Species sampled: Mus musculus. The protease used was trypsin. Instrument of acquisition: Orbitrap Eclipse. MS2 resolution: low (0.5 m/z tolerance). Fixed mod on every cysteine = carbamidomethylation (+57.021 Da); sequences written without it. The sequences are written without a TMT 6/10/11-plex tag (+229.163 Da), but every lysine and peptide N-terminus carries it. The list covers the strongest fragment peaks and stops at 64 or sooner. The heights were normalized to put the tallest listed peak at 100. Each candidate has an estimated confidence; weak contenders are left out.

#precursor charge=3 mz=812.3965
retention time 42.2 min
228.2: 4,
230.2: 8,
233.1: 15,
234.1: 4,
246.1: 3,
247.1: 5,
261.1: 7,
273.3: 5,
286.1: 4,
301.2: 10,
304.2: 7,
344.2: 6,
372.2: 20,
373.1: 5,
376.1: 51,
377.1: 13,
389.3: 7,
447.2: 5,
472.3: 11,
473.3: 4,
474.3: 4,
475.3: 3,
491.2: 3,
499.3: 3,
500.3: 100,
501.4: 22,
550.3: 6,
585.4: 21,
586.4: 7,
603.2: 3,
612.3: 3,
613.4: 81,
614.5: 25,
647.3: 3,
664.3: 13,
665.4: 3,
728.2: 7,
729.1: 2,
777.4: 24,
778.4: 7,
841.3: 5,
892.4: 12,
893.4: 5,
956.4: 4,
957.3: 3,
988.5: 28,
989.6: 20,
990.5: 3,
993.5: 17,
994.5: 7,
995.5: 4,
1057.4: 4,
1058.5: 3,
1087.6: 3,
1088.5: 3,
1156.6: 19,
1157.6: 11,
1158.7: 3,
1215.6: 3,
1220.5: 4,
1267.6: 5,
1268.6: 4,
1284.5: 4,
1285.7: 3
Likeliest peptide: AAQIPYDVQYTDINYM(+15.99)ER
Confidence in the match: very strong
Mods: oxidation on M16
Elemental formula: C105[13C]4H164N25[15N]O35S
Precursor error: -0.0 ppm
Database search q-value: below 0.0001
Source protein: Sucrase-isomaltase, intestinal (Sis, F8VQM5)
Position in protein: 1239-1256
Species: Mus musculus
Observed mass: 2434.168 Da
Fragment annotation:
ion	m/z
a1	273.3
y2-H2O	286.1
b1	301.2
y2	304.2
a2	344.2
b2	372.2
b2 iso1	373.1
a3	472.3
b3	500.3
b3 iso1	501.4
a4	585.4
b4	613.4
b4 iso1	614.5
y5	728.2
y5 iso1	729.1
y6	841.3
y7	956.4
y7 iso1	957.3
b7	988.5
b7 iso1	989.6
y8	1057.4
y8 iso1	1058.5
b8	1087.6
b9	1215.6
y9	1220.5